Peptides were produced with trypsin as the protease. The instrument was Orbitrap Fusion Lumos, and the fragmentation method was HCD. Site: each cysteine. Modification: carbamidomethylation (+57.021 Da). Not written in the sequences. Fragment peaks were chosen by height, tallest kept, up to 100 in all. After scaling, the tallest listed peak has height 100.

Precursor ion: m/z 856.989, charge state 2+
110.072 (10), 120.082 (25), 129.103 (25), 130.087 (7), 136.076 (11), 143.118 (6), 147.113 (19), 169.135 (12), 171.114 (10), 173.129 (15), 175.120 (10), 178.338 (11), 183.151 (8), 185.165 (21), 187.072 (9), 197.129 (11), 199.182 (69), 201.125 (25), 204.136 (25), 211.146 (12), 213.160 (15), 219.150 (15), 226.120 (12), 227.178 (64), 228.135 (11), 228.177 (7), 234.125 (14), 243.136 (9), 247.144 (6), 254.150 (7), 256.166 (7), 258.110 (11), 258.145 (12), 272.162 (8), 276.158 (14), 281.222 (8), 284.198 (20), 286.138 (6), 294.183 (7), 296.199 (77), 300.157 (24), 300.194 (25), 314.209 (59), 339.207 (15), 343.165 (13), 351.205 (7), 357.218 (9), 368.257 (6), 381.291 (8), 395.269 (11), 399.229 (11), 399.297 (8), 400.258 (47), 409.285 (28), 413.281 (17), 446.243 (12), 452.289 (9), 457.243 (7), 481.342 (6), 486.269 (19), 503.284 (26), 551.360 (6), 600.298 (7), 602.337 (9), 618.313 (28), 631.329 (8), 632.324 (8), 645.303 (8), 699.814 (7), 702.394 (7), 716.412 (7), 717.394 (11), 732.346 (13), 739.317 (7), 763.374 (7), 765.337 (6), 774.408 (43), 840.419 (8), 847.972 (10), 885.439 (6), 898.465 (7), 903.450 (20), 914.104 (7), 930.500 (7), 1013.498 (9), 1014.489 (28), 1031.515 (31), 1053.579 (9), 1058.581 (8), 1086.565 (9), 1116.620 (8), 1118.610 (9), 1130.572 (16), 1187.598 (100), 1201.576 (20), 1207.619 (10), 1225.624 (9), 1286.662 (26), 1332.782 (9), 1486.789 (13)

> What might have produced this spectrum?
LLSLVGVQEGVDNIEK
Assignment confidence: 90%
Lower-ranked matches: -

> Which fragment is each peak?
129.103 is y1-H2O | 130.087 is y1-NH3 | 147.113 is y1 | 173.129 is int. LS-CO | 185.165 is int. LV-CO | 187.072 is int. EG | 199.182 is a2 | 201.125 is int. LS | 213.160 is int. LV | 227.178 is b2 | 228.135 is int. VQ | 243.136 is int. IE | 256.166 is int. VGV | 258.110 is int. QE | 258.145 is y2-H2O | 276.158 is y2 | 296.199 is b3-H2O | 300.194 is int. SLV | 314.209 is b3 | 343.165 is int. DNI | 357.218 is int. SLVG | 409.285 is b4-H2O | 413.281 is int. LSLV | 503.284 is y4 | 600.298 is y5-H2O | 618.313 is y5 | 717.394 is y6 | 774.408 is y7 | 847.972 is precursor-H2O++ | 885.439 is y8-H2O | 903.450 is y8 | 1013.498 is y9-H2O | 1014.489 is y9-NH3 | 1031.515 is y9 | 1130.572 is y10 | 1187.598 is y11 | 1286.662 is y12 | 1486.789 is y14

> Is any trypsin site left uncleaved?
Count: 0.